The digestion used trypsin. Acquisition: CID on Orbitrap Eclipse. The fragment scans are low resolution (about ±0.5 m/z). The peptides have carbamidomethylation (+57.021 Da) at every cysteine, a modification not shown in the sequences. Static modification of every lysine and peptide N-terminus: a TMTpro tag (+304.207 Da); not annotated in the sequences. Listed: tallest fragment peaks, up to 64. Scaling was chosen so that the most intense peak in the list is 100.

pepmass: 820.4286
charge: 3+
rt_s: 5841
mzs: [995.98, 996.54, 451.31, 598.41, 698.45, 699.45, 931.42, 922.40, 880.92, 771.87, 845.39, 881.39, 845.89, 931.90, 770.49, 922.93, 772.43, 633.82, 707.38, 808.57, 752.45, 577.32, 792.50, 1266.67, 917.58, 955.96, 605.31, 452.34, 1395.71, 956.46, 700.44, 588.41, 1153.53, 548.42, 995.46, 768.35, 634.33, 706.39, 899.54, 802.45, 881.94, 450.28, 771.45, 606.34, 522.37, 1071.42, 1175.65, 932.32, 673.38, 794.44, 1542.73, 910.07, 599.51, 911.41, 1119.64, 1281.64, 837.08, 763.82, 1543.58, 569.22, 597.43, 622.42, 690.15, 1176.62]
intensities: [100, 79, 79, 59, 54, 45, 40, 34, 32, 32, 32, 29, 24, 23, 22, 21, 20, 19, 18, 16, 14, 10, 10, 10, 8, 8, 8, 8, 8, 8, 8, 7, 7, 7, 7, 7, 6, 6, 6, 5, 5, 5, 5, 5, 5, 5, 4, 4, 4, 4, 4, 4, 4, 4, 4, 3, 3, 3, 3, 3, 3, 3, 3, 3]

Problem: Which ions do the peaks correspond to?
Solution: 451.31 y1 | 452.34 y1 13C | 548.42 b2 | 577.32 b7++ | 588.41 y7-H2O++ | 597.43 y7++ | 598.41 y2 | 599.51 y2 13C | 633.82 b8++ | 698.45 b9++ | 699.45 y3 | 700.44 y3 13C | 752.45 y4-H2O | 770.49 y4 | 771.45 y4 13C | 771.87 b10++ | 845.39 b11++ | 880.92 b12++ | 899.54 y5-H2O | 911.41 b5 | 917.58 y5 | 922.40 b13-H2O++ | 931.42 b13++ | 956.46 y13++ | 995.98 b14-H2O++ | 1153.53 b7 | 1175.65 y7-H2O | 1266.67 b8 | 1395.71 b9 | 1542.73 b10 | 1543.58 b10 13C

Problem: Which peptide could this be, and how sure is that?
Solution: ENFTDNQIEFFATFK [very high]

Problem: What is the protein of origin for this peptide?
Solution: phospholipase C (KY5_5660, A0A291QGJ5), residues 242 to 256.